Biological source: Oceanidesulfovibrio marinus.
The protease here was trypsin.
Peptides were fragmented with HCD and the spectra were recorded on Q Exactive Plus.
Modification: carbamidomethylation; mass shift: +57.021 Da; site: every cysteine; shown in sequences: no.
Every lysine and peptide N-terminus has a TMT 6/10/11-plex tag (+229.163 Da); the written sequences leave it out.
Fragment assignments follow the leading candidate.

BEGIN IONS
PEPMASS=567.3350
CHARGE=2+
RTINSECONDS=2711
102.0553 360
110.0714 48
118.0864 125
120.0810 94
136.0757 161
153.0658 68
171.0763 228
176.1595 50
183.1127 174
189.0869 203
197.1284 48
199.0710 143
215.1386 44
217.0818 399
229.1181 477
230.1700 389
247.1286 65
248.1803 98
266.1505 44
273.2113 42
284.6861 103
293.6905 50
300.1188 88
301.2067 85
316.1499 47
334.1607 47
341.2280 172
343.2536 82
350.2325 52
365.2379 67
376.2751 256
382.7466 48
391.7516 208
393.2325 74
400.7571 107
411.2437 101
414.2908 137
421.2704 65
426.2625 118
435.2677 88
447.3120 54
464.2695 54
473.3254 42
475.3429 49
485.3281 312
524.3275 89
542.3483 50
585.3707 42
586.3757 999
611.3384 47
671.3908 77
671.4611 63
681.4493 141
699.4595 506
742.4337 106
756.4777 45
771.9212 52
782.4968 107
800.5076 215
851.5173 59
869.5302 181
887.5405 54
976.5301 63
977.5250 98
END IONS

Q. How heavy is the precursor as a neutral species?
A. The m/z less the proton mass (1.00728), all multiplied by 2, is 1132.655 Da.

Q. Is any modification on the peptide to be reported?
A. No, there is none to report.

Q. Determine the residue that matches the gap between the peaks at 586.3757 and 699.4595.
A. That is a gap of 113.0838, so it matches leucine or isoleucine (L/I) (residue mass 113.0841).

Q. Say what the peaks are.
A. y1 (118.0864); y2 (247.1286); y3 (334.1607); b1 (301.2067); b2 (414.2908); b3 (485.3281); b4 (586.3757); b5 (699.4595); b6 (800.5076); b7 (887.5405); y2-18 (229.1181); y3-18 (316.1499); b5-18 (681.4493); b6-18 (782.4968); b7-18 (869.5302); a1 (273.2113); a5 (671.4611); internal-TS-18 (171.0763); internal-TS (189.0869); internal-TL-18 (197.1284); internal-SE-18 (199.0710); internal-TL (215.1386); internal-SE (217.0818); immonium E (102.0553); whole tag (230.1700)

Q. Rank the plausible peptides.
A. ALATLTSEV (99%)

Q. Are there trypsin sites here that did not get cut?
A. Missed sites: 0.

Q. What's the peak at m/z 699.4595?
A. m/z 699.4595: b5, the first 5 residues (ALATL), charge 1+.